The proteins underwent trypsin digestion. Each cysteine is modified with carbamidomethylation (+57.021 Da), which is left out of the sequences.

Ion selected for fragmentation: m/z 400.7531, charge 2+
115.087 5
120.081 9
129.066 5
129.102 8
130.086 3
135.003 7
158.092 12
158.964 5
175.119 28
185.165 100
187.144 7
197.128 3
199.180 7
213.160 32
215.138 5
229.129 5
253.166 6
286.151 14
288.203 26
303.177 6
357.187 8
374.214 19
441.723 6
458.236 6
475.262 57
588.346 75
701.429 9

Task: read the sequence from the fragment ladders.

Given a precursor m/z of 400.7531 and a charge of 2+, the neutral mass equals 799.492 Da.

From the C-terminus, the y series, with water plus one proton (19.018) as its origin:
y1 175.119: +156.101 = R
y(n) 303.177: +128.058 = a gap that fits Q, or A + G (order open)
y(n) 374.214: +71.037 = A
y(n) 475.262: +101.048 = T
y(n) 588.346: +113.084 = L/I
y(n) 701.429: +113.083 = L/I
Final y -> MH+: 99.07 = V

Reading, N- to C-terminus: VLLTA[128.058]R (unresolved stretches are given as masses). L = Leu or Ile.

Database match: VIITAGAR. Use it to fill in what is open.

The gap of 128.058 is GA, calculated 128.059.
The peptide's calculated mass is 799.492 Da.

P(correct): 99%
Ion assignments: 129.07 [int. AG] | 158.09 [y(1)-NH3+] | 175.12 [y(1)+] | 185.17 [a(2)+] | 187.14 [int. IT-CO] | 197.13 [int. IT-H2O] | 213.16 [b(2)+] | 215.14 [int. IT] | 229.13 [y(2)-NH3+] | 286.15 [y(3)-NH3+] | 303.18 [y(3)+] | 357.19 [y(4)-NH3+] | 374.21 [y(4)+] | 458.24 [y(5)-NH3+] | 475.26 [y(5)+] | 588.35 [y(6)+] | 701.43 [y(7)+]